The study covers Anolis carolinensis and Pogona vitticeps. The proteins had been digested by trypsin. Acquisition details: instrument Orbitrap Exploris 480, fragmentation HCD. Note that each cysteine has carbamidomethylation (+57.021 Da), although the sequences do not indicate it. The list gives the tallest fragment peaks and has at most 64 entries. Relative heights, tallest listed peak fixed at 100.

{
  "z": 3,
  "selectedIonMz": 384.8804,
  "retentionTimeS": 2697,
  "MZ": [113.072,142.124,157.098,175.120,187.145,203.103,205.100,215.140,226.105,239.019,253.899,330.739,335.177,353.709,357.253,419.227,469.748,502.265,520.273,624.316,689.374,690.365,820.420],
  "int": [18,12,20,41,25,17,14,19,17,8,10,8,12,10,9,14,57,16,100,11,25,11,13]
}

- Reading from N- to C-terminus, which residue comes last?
  Arginine, written R.

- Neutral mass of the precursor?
  Neutral mass = 3 × (m/z − 1.00728) = 1151.619 Da.

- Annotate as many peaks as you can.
  y1 +R at 175.12 | y5^2+ at 353.71 | y6^2+ +M at 419.23 | y7^2+ +T at 469.75 | y8^2+ +T at 520.27 | b2 +LT at 215.14 | y5-NH3 at 689.37 | y6-NH3 at 820.42 | a2 at 187.15 | int. TT at 203.10

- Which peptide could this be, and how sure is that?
  1. LTTMFEVRR, very strong, 99%